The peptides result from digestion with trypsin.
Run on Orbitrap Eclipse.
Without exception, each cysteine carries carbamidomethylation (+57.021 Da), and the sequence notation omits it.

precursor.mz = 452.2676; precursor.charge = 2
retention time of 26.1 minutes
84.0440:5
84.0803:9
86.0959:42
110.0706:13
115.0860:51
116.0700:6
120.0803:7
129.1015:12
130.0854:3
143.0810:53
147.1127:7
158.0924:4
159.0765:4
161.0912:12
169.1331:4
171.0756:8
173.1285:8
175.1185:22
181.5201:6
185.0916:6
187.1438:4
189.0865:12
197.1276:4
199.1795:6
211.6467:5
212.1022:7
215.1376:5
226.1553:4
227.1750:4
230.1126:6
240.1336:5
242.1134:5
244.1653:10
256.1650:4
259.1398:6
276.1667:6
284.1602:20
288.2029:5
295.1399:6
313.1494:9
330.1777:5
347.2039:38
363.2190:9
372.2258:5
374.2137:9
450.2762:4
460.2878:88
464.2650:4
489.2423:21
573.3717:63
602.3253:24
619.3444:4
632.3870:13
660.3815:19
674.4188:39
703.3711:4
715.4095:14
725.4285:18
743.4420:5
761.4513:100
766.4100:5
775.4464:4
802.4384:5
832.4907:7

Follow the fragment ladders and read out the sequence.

Converting the precursor at m/z 452.2676 (2+) to neutral mass gives 902.521 Da.

Beginning at water plus a proton (19.018), read the y ions from the C-terminus:
y1 175.1185: +156.1007 = R
y2 276.1667: +101.0482 = T
y3 347.2039: +71.0372 = A
y4 460.2878: +113.0839 = L/I
y5 573.3717: +113.0839 = L/I
y6 674.4188: +101.0471 = T
y7 761.4513: +87.0325 = S
y8 832.4907: +71.0394 = A
Subtract the last y ion from the whole peptide (MH+): 71.04 = A

b fragments, read from the N-terminus, starting with one proton (1.007):
b2 143.0810: +142.0737 = maybe A + A
b3 230.1126: +87.0316 = S

Answer: the peptide is AASTLLATR, with calculated mass 902.519 Da. The steps do not tell L from I, so the letters chosen there are not shown by the ladders.

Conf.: near certain, 99%
Peak annotations: 86.10 imm L/I | 115.09 a2 | 143.08 b2 | 158.09 y1-NH3 | 159.08 internal AS | 175.12 y1 | 187.14 internal TL-CO | 197.13 internal TL-H2O | 199.18 internal LL-CO | 212.10 b3-H2O | 215.14 internal TL | 227.18 internal LL | 230.11 b3 | 259.14 y2-NH3 | 276.17 y2 | 313.15 b4-H2O | 330.18 y3-NH3 | 347.20 y3 | 372.23 y7-H2O 2+ | 460.29 y4 | 573.37 y5 | 674.42 y6 | 743.44 y7-H2O | 761.45 y7 | 832.49 y8
Probably co-isolated: TSLIDQAR, charge 2, m/z 452.25; its peaks: 189.09 b2 | 374.21 y3 | 489.24 y4 | 602.33 y5 | 715.41 y6 | 802.44 y7